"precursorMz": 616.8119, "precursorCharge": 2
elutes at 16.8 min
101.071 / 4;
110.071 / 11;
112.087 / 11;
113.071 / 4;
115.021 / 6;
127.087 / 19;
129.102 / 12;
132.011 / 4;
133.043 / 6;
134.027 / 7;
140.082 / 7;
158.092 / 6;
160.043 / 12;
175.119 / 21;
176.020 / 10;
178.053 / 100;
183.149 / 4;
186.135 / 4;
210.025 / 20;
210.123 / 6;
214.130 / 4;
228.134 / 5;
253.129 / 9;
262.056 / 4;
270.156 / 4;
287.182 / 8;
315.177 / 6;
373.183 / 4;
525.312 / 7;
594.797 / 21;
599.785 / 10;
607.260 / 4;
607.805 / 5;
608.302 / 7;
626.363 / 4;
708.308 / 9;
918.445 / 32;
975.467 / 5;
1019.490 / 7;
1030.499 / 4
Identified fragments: 175.12 -> y1 +R | 607.26 -> y5 | 708.31 -> y6 +T | 918.45 -> y8 +PI | 1019.49 -> y9 +T | 214.13 -> b1 +[Carbamidomethyl]-R | 315.18 -> b2 +T | 525.31 -> b4 +PI | 626.36 -> b5 +T | 158.09 -> y1-NH3 | 373.18 -> y3-NH3 | 186.14 -> a1 | 287.18 -> a2 | 607.81 -> p-H2O++ | 608.30 -> p-NH3++ | 112.09 -> Imm-R-NH3 | 133.04 -> Imm-C(cam)
Leading candidate: [Carbamidomethyl]-RTPITGC[Carbamidomethyl]NTR
Conf.: fairly confident
Modifications: carbamidomethylation on the N-terminus and carbamidomethylation on C7
Monoisotopic mass: 1231.6092 Da
Mass error: +0.1 ppm
Matched intensity: 34%
Backbone bonds with an ion: 5 of 9
Measured neutral mass: 1231.609 Da
Order taken from the database: P3-I4, G6-T9

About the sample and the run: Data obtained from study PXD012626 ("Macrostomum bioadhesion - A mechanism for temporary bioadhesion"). Biological source: Macrostomum lignano. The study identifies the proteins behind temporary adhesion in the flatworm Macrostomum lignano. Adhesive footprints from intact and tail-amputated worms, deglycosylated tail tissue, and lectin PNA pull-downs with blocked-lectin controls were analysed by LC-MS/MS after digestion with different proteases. Sample details: strain: DV1; material: adhesive footprints. The protein sample was treated with trypsin for digestion. The instrument in this experiment was Q Exactive; ions were fragmented by HCD.